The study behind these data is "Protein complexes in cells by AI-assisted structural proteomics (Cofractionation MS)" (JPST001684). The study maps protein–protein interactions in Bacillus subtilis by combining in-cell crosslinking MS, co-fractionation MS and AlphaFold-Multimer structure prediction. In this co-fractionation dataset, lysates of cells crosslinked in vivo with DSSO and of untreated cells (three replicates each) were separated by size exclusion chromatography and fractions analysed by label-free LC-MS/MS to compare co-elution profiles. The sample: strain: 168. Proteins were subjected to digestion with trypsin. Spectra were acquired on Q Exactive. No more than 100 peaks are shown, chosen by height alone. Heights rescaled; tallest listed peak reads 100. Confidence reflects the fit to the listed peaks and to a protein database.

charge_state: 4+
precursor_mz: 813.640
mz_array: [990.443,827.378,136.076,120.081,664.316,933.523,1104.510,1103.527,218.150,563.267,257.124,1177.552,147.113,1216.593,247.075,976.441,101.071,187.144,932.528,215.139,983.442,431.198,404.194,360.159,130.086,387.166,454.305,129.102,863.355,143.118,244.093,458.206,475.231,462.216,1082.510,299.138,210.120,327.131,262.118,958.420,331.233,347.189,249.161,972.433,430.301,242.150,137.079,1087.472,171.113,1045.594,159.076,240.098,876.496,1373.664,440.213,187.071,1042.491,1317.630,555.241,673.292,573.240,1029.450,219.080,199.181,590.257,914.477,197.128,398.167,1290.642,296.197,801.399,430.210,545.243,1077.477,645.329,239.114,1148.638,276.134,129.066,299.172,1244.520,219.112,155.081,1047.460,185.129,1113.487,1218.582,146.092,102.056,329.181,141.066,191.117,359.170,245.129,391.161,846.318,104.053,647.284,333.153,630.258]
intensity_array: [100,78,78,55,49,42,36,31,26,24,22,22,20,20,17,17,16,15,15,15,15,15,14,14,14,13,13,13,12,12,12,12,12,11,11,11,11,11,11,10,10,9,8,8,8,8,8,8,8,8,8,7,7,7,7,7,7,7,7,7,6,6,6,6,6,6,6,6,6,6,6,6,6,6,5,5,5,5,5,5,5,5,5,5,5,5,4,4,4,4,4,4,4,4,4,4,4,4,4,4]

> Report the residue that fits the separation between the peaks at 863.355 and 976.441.
Delta = 113.086; match: leucine or isoleucine (L/I) (residue mass 113.084).

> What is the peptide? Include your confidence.
AAFNADTDGLAGIQQFAGDATLLYYTTDEAK (highly likely)

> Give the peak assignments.
990.443: y8, 827.378: y7, 136.076: imm. Y, 120.081: imm. F, 664.316: y6, 1103.527: y9, 218.150: y2, 563.267: y5, 257.124: int. QQ, 147.113: y1, 976.441: b10, 101.071: imm. Q, 187.144: int. TL-CO, 215.139: int. TL, 404.194: b4, 130.086: y1-NH3, 387.166: b4-NH3, 129.102: y1-H2O, 863.355: b9, 143.118: int. GL-CO, 244.093: int. AGD, 458.206: b5-NH3, 475.231: b5, 462.216: y4, 262.118: int. FN, 958.420: b10-H2O, 347.189: y3, 972.433: y8-H2O, 242.150: int. IQ, 137.079: imm. Y 13C, 1087.472: b12-NH3, 171.113: int. GL, 159.076: int. AD-CO, 187.071: int. AD, 673.292: b7-H2O, 590.257: b6, 197.128: int. TL-H2O, 276.134: int. QF, 129.066: int. AG, 299.172: int. GIQ, 219.112: int. AF, 185.129: int. LA, 102.056: imm. E, 329.181: y3-H2O, 191.117: int. AF-CO, 391.161: int. FAGD, 846.318: b9-NH3, 647.284: y6-NH3, 333.153: int. AFN

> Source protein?
1,4-dihydroxy-2-naphthoyl-CoA synthase (menB, P23966), residues 220 to 250.

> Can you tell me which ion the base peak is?
The ion at m/z 990.443 is y8, corresponding to the last 8 residues (YYTTDEAK), charge 1+.

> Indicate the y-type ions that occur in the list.
y1, y2, y3, y4, y5, y6, y7, y8 and y9.